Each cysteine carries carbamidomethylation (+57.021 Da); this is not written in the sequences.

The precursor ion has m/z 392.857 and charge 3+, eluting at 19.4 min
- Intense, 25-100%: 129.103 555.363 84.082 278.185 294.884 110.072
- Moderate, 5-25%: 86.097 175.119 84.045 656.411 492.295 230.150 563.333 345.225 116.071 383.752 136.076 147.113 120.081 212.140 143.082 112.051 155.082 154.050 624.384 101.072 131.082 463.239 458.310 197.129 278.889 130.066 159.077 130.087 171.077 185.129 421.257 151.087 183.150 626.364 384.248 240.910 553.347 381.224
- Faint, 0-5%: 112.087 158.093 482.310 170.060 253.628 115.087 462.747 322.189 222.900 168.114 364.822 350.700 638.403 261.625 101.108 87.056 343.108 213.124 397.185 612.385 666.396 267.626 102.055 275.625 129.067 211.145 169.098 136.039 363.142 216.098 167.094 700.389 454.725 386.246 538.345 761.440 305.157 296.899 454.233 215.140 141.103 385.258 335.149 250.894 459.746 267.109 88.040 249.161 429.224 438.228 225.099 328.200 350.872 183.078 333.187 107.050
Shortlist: {"SM[Oxidation]QNHAAVFR": "fairly confident, 90%"}
Mods: oxidation on M2
Formula: C49H77N17O15S
Calculated monoisotopic mass: 1175.5506 Da
Protein's organism: Homo sapiens
Precursor neutral mass: 1175.549 Da
Order not shown by the fragments: S1-N4
What each peak is: 84.045 (Imm-Q-NH3), 87.056 (Imm-N), 101.072 (Imm-Q), 110.072 (Imm-H), 112.087 (Imm-R-NH3), 120.081 (Imm-F), 158.093 (y1-NH3), 171.077 (b2-CH4SO), 175.119 (y1), 322.189 (y2), 350.700 (y6++), 421.257 (y3), 463.239 (y8-NH3++), 492.295 (y4), 563.333 (y5), 700.389 (y6)

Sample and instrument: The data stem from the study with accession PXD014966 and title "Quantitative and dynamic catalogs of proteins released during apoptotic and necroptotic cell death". Sample: Homo sapiens. The sample: time: 3 h; method: label-free. The protease here was trypsin. Fragmentation: HCD.